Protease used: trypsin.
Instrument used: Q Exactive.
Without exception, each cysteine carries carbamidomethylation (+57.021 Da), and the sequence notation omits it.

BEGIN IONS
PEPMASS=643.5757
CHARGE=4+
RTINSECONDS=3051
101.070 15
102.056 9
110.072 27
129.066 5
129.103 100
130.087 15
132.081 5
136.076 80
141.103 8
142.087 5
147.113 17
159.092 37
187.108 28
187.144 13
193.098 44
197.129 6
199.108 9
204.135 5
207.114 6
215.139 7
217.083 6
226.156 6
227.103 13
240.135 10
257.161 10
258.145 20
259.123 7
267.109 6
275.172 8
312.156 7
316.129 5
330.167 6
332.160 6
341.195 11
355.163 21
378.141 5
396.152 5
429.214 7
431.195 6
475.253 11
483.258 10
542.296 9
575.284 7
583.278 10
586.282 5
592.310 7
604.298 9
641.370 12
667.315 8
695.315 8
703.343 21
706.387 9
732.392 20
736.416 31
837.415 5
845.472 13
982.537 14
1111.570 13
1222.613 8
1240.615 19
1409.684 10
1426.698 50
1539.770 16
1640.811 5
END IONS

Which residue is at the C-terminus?
Lysine [K].

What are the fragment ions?
y1 (147.113); y2 (275.172); y4 (475.253); y5 (604.298); y6 (732.392); y7 (845.472); y8 (982.537); y9 (1111.570); y10 (1240.615); y11 (1426.698); y12 (1539.770); y13 (1640.811); b5 (575.284); b6 (703.343); y1-H2O (129.103); y1-NH3 (130.087); y2-H2O (257.161); y2-NH3 (258.145); y5-H2O (586.282); y8-NH3(2+) (483.258); y10-H2O (1222.613); y11-NH3 (1409.684); b3-NH3 (332.160); b4-NH3 (429.214); a2 (193.098); int. TL-CO (187.144); int. TL-H2O (197.129); int. PE-CO (199.108); int. TL (215.139); int. DT (217.083); int. KP (226.156); int. PE (227.103); int. EH (267.109); int. LDT-H2O (312.156); int. WE (316.129); int. LDT (330.167); int. PEQ (355.163); int. EEH-H2O (378.141); int. EEH (396.152); int. PEQLD (583.278); Imm-Q (101.070); Imm-E (102.056); Imm-H (110.072); Imm-Y (136.076); Imm-W (159.092)

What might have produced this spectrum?
GYKPEQLDTLWEEHLKEAEQK
Assignment confidence: confident
Alternative assignments: none found

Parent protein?
Lipoprotein (TPHV1_20210, A0A0B7GT70, Treponema phagedenis), residues 155 to 175.